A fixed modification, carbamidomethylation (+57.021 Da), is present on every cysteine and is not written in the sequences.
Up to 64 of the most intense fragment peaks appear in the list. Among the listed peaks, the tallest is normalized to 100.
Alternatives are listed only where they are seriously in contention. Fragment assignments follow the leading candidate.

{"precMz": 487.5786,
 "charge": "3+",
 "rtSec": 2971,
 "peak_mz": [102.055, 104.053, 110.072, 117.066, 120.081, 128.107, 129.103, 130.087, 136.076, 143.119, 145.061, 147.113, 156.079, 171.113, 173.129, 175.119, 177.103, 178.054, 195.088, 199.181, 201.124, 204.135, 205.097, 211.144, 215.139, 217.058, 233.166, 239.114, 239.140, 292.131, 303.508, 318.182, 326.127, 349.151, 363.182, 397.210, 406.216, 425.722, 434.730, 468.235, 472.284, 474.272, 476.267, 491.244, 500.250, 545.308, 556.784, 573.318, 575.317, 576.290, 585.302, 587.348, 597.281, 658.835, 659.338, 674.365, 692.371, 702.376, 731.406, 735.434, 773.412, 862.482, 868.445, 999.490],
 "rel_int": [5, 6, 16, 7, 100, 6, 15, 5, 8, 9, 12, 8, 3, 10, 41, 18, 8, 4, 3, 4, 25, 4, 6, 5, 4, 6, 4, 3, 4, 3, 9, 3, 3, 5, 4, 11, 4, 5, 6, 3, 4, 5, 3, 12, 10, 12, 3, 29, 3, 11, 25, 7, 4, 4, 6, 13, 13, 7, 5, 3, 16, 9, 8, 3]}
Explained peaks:
mz,ion
175.119,y1 +R
363.182,y3 +MG
476.267,y4 +I
573.318,y5 +P
674.365,y6 +T
406.216,y7^2 +H
868.445,y8 +G
434.730,y8^2
999.490,y9 +M
500.250,y9^2
556.784,y10^2 +I
585.302,y11^2 +G
658.835,y12^2 +F
145.061,b2 +SG
292.131,b3 +F
349.151,b4 +G
397.210,y7-18^2
425.722,y8-18^2
491.244,y9-18^2
576.290,y11-18^2
117.066,a2
143.119,internal GI-28
171.113,internal GI
177.103,internal GF-28
195.088,internal GH
205.097,internal GF
211.144,internal PI
239.114,internal HT
318.182,internal FGI
326.127,internal MGH
104.053,immonium M
110.072,immonium H
120.081,immonium F
659.338,y12^2+i
Rank 1: SGFGIMGHTPIMGR
Confidence in the match: 0.99
Mods: none
Formula: C63H101N19O17S2
Precursor error: +5.2 ppm
Matched intensity: 60%
Bond coverage: 11 of 13
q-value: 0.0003
Observed mass: 1459.714 Da
Residues the ladder does not order: S1-G2, M12-G13

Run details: Source organism: Cohnella sp. A xanthan-degrading Cohnella sp. isolate from spoiled food thickener was grown on LB, glucose mineral medium or xanthan mineral medium. Culture supernatant secretomes (three biological replicates per medium) were compared by label-free proteomics to find xanthan-induced enzymes, leading to the xanthanase CspXan9 and its novel CBM66 xanthan-binding module. Sample details: strain: 56 VKM B-36720; genome: JAZDQE000000000; material: culture supernatant (secretome); extract: in-gel tryptic digest. The proteins underwent trypsin digestion. Fragmentation was carried out by HCD, with Q Exactive HF as the instrument.